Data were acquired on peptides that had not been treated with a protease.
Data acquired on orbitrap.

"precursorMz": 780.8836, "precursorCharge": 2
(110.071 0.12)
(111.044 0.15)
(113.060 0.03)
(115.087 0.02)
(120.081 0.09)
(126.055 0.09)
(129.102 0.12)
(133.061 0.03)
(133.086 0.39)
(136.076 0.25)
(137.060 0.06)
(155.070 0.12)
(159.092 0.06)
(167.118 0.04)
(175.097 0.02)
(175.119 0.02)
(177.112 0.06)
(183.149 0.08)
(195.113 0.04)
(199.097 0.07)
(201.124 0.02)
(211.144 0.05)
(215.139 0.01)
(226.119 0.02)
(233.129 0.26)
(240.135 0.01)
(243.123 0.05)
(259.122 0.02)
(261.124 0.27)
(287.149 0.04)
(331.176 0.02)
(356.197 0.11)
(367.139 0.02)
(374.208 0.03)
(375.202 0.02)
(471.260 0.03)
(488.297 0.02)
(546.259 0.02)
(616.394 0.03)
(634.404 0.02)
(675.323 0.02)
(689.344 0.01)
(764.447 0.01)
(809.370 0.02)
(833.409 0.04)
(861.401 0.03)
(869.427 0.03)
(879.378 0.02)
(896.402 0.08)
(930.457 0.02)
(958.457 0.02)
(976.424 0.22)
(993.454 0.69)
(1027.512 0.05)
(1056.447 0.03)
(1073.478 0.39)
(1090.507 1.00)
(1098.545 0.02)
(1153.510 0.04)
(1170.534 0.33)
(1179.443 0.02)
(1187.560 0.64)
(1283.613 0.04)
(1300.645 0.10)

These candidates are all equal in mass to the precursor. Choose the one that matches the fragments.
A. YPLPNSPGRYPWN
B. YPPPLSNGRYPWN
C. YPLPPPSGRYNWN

C, namely YPLPPPSGRYNWN. Count of matched b and y ions: 7 for A, 4 for B and 10 for C.

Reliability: almost certain, 99%
Peak labels: 133.061: y1, 136.076: imm. Y, 159.092: imm. W, 167.118: int PP-CO, 183.149: int PL-CO, 195.113: int PP, 211.144: int PL, 233.129: a2, 261.124: b2, 356.197: b3-H2O, 374.208: b3, 471.260: b4, 675.323: int PSGRYN, 809.370: y6, 879.378: y7-NH3, 896.402: y7, 976.424: y8-NH3, 993.454: y8, 1073.478: y9-NH3, 1090.507: y9, 1170.534: y10-NH3, 1187.560: y10, 1283.613: y11-NH3, 1300.645: y11